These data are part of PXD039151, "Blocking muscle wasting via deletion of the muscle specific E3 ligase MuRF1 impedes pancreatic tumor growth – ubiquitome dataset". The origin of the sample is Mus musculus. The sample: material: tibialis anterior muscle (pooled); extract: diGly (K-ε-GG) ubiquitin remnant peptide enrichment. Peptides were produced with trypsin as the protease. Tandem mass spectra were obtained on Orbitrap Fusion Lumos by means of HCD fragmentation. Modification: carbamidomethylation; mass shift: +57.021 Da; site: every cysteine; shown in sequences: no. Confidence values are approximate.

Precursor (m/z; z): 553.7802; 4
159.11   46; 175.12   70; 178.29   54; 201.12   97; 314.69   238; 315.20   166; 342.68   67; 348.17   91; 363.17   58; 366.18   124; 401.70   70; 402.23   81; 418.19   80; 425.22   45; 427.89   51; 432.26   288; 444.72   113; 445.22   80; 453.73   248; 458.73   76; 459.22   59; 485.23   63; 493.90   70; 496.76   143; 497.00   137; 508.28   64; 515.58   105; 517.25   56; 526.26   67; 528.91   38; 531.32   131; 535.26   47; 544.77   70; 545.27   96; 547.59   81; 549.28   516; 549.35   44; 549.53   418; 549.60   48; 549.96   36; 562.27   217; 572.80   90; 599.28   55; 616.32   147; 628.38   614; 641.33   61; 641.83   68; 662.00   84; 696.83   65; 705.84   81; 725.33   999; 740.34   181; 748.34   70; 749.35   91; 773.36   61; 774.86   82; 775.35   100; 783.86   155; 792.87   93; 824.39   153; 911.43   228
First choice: EVHHKNWHEVNSSPVKER (secure)
Modifications: none; Calculated monoisotopic mass: 2211.0933 Da; Precursor error: -0.7 ppm; Intensity explained: 52%; Bonds covered: 11 of 17; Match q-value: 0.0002; Species: Mus musculus; Measured neutral mass: 2211.092 Da; Residues whose order the peaks leave open: E1-V2, H4-W7, V10-N11, K16-E17
Peak assignments: 175.12 [y1], 432.26 [y3], 531.32 [y4], 628.38 [y5], 314.69 [y5^2+], 508.28 [y9^2+], 572.80 [y10^2+], 641.33 [y11^2+], 427.89 [y11^3+], 616.32 [y15^3+], 662.00 [y16^3+], 496.76 [y16^4+], 366.18 [b3], 599.28 [b9^2+], 705.84 [b11^2+], 749.35 [b12^2+], 792.87 [b13^2+], 528.91 [b13^3+], 348.17 [b3-H2O], 485.23 [b4-H2O], 696.83 [b11-H2O^2+], 740.34 [b12-H2O^2+], 783.86 [b13-H2O^2+], 201.12 [a2], 549.28 [prec-H2O^4+], 549.53 [prec-NH3^4+], 497.00 [y16^4+ M+1], 641.83 [y11^2+ M+1]